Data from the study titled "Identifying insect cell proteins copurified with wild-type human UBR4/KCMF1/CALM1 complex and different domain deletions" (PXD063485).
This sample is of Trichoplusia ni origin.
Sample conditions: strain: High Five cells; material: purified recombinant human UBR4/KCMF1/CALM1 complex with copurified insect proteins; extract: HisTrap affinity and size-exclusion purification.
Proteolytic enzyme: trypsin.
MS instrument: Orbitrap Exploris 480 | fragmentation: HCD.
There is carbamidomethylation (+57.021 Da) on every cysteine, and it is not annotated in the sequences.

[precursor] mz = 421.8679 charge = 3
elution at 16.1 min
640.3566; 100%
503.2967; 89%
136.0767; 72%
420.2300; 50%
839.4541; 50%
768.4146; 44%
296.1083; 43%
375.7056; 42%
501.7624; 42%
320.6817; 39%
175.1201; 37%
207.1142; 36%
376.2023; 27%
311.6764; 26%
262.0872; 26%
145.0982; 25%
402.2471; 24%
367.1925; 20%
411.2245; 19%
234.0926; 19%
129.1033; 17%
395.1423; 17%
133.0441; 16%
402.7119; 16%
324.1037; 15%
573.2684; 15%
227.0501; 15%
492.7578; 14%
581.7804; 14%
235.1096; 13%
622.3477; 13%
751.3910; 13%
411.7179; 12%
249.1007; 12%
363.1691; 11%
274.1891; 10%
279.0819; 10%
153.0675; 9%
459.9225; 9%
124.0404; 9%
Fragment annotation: 133.04 (immonium C(cam)); 136.08 (immonium Y); 175.12 (y1); 207.11 (int(YA-28)); 234.09 (a2); 235.11 (int(YA)); 262.09 (b2); 274.19 (y2); 296.11 (int(CY-28)); 311.68 (y5-18^2); 320.68 (y5^2); 324.10 (int(CY)); 363.17 (int(YAQ)); 375.71 (y6-18^2); 376.20 (y6-17^2); 395.14 (int(CYA)); 402.25 (y3); 411.22 (y7-18^2); 411.72 (y7-17^2); 420.23 (y7^2); 492.76 (y8-18^2); 501.76 (y8^2); 503.30 (y4); 573.27 (y9-17^2); 581.78 (y9^2); 622.35 (y5-18); 640.36 (y5); 751.39 (y6-17); 768.41 (y6); 839.45 (y7)
Top candidate: TCYAQHTQVR
Est. probability: 0.99
Monoisotopic mass: 1262.5826 Da
Matched intensity: 87%
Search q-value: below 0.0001
Protein: Small ribosomal subunit protein eS1 (LOC113498677, A0A7E5W2S7)
Residues: 156-165
Neutral mass: 1262.582 Da
Stretches of unproven order: none